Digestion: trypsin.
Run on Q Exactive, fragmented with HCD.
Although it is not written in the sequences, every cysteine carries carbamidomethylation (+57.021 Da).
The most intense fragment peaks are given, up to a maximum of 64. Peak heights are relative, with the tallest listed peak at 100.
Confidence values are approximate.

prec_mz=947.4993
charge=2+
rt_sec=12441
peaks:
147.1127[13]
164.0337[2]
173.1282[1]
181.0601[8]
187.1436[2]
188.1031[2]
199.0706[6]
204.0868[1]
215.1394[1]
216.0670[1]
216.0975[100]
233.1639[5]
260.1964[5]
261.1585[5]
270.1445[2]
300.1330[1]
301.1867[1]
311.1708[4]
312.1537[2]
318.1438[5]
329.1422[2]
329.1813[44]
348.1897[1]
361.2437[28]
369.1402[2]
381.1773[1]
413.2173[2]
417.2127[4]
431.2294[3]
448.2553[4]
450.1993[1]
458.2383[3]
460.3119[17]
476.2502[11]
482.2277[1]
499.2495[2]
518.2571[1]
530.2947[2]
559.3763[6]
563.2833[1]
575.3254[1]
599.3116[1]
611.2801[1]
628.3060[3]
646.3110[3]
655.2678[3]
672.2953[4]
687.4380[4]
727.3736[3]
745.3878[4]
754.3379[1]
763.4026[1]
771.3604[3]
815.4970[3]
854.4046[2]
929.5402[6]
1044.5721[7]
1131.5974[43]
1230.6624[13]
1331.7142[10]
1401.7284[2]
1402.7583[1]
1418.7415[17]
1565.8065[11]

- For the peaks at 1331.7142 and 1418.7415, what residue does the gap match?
  A residue mass of 87.0320, that of serine (S), matches the observed gap of 87.0273.

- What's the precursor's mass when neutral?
  M = (m/z − 1.00728) × 2 = 1892.984 Da.

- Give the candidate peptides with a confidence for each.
  1) SQIFSTVSDNQQVVTIK (99%)

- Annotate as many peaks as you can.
  m/z 147.1127: y1+
m/z 260.1964: y2+
m/z 361.2437: y3+
m/z 460.3119: y4+
m/z 559.3763: y5+
m/z 687.4380: y6+
m/z 815.4970: y7+
m/z 929.5402: y8+
m/z 1044.5721: y9+
m/z 1131.5974: y10+
m/z 1230.6624: y11+
m/z 1331.7142: y12+
m/z 1418.7415: y13+
m/z 1565.8065: y14+
m/z 216.0975: b2+
m/z 329.1813: b3+
m/z 476.2502: b4+
m/z 563.2833: b5+
m/z 763.4026: b7+
m/z 1401.7284: y13-NH3+
m/z 199.0706: b2-NH3+
m/z 311.1708: b3-H2O+
m/z 312.1537: b3-NH3+
m/z 458.2383: b4-H2O+
m/z 745.3878: b7-H2O+
m/z 188.1031: a2+
m/z 301.1867: a3+
m/z 448.2553: a4+
m/z 187.1436: internal TI-CO
m/z 215.1394: internal TI
m/z 233.1639: internal IF-CO
m/z 261.1585: internal IF
m/z 348.1897: internal IFS